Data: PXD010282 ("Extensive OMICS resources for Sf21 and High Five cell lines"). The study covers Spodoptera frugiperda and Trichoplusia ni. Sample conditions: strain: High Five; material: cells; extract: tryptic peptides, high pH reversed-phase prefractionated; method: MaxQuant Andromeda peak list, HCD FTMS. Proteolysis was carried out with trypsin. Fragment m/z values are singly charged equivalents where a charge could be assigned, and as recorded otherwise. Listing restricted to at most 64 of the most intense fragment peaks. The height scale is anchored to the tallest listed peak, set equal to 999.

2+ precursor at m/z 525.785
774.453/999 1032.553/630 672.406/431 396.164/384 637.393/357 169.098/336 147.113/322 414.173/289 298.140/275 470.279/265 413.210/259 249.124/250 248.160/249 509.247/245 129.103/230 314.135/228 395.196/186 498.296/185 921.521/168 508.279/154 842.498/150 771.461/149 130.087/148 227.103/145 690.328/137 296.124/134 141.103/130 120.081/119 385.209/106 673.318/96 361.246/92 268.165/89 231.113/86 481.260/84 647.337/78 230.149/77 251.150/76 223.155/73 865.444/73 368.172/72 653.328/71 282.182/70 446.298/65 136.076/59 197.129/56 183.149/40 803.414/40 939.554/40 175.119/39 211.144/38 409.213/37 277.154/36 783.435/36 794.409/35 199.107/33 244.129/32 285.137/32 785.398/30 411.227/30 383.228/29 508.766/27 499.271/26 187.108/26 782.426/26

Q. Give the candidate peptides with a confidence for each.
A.
1. EFHIYLTK (prob. 99%)

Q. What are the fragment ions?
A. 120.081 = imm(F), 129.103 = y1-H2O, 130.087 = y1-NH3, 136.076 = imm(Y), 147.113 = y1, 223.155 = HI-CO internal, 230.149 = y2-H2O, 248.160 = y2, 249.124 = a2, 251.150 = HI internal, 277.154 = IY internal, 285.137 = FH internal, 361.246 = y3, 396.164 = b3-H2O, 414.173 = b3, 509.247 = b4-H2O, 637.393 = y5, 690.328 = b5, 774.453 = y6, 785.398 = b6-H2O, 803.414 = b6, 921.521 = y7

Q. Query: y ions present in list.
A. y1, y2, y3, y5, y6 and y7.

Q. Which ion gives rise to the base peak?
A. What appears at m/z 774.453 is y6, namely the last 6 residues (HIYLTK), charge 1+.

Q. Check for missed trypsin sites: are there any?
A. No missed sites.

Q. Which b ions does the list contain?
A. b3, b5 and b6.